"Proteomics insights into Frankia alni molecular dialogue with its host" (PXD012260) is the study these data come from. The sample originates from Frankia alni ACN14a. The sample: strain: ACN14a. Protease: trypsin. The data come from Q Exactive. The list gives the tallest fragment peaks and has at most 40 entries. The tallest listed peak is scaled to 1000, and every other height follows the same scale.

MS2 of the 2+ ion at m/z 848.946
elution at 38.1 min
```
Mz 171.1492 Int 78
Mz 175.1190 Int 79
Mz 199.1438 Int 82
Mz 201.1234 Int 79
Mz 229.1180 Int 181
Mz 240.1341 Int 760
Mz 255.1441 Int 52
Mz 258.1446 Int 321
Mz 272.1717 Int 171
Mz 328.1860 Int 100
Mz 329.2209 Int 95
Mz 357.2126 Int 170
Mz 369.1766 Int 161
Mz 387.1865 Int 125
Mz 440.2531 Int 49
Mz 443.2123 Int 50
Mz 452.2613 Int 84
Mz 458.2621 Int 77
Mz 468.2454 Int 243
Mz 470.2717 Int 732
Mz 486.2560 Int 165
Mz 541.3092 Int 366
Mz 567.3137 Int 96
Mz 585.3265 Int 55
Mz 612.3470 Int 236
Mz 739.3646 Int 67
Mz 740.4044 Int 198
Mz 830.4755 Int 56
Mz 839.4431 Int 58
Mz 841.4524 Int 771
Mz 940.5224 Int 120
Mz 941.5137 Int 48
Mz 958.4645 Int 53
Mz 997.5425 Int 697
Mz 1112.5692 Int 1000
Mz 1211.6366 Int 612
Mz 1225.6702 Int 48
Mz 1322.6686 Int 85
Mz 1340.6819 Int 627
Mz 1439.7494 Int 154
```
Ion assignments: 175.1190 -> y1 | 272.1717 -> y2 | 470.2717 -> y4 | 541.3092 -> y5 | 612.3470 -> y6 | 740.4044 -> y7 | 841.4524 -> y8 | 940.5224 -> y9 | 997.5425 -> y10 | 1112.5692 -> y11 | 1211.6366 -> y12 | 1340.6819 -> y13 | 1439.7494 -> y14 | 258.1446 -> b3 | 357.2126 -> b4 | 486.2560 -> b5 | 585.3265 -> b6 | 255.1441 -> y2-17 | 452.2613 -> y4-18 | 1322.6686 -> y13-18 | 240.1341 -> b3-18 | 468.2454 -> b5-18 | 567.3137 -> b6-18 | 739.3646 -> b8-18 | 329.2209 -> a4 | 458.2621 -> a5 | 171.1492 -> int(VV-28) | 199.1438 -> int(VV) | 201.1234 -> int(TV) | 229.1180 -> int(VE) | 328.1860 -> int(VVE) | 443.2123 -> int(VEVD)
ID: GTVVEVDGVTQAAPTPR, very strong, 99%
Modifications: none
Calculated mass: 1695.8792 Da
Protein match: Alpha-methylacyl-CoA racemase (2-methylacyl-CoA racemase) (FRAAL3468, Q0RK47)
Protein positions: 321-337
Species: Frankia alni
Order not fixed by the main ion series: G1-V3, P14-T15